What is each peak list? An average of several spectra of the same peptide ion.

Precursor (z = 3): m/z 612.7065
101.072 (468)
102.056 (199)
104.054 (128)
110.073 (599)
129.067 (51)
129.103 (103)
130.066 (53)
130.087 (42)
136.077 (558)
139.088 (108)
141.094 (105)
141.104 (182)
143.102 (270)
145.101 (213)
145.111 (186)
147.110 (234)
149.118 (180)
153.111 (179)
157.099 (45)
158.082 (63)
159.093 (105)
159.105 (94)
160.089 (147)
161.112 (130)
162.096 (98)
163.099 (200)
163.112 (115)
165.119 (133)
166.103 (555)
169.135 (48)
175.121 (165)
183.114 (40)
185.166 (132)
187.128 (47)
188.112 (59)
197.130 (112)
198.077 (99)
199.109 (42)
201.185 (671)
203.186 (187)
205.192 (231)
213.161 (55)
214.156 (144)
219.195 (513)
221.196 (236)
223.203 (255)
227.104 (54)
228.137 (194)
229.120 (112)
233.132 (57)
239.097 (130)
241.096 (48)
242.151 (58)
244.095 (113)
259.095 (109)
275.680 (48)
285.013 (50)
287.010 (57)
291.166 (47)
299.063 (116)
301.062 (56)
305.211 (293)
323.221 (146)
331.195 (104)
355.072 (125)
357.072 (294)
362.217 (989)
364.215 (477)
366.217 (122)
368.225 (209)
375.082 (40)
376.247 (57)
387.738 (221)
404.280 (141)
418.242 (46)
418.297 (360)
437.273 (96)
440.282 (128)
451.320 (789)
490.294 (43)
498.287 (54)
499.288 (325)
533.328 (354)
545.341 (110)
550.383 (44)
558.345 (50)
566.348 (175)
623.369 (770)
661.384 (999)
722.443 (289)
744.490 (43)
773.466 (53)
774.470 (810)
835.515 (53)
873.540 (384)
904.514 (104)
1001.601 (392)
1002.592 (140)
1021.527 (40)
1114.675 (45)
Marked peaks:
b3	661.384
b4	774.470
y1	451.320
y3	623.369
immonium Q	101.072
b6	1001.601
b5	873.540
b1	418.297
b2	533.328
whole tag	305.211
y4	722.443
y2	566.348
b6 13C	1002.592
int VQLV	440.282
y5	835.515
b7	1114.675
Best hit: [+304.2054]-IDQLVQLVGDK[+304.2054] - 99%
Intensity explained: 33%
Bonds covered: 10 of 10
Protein match: HTH-type transcriptional regulator SgrR (sgrR, P33595)
Organism: Escherichia coli

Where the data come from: In terms of species, the sample is from Escherichia coli. For these spectra the fragmentation method was HCD.